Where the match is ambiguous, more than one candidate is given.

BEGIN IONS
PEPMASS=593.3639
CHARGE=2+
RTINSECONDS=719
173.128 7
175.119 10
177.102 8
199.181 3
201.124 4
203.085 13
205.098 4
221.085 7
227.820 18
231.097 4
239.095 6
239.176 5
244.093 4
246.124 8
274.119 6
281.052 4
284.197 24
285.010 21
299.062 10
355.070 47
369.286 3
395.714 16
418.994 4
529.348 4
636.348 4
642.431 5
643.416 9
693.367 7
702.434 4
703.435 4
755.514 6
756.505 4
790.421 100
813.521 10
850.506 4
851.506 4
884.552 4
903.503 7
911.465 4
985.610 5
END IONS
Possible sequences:
* SLTELIIIQR, 90%
Modifications: none
Error: +0.3 ppm
Explained intensity: 10%
Cleavages seen: 6 of 9
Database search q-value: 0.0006
Observed mass: 1184.713 Da
Residues whose order the peaks leave open: S1-L2, I7-Q9
Annotation:
173.128 → a2+
175.119 → y1+
201.124 → b2+
529.348 → y4+
642.431 → y5+
755.514 → y6+
884.552 → y7+
985.610 → y8+

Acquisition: The proteins underwent trypsin digestion. Spectrometer: Orbitrap Exploris 240.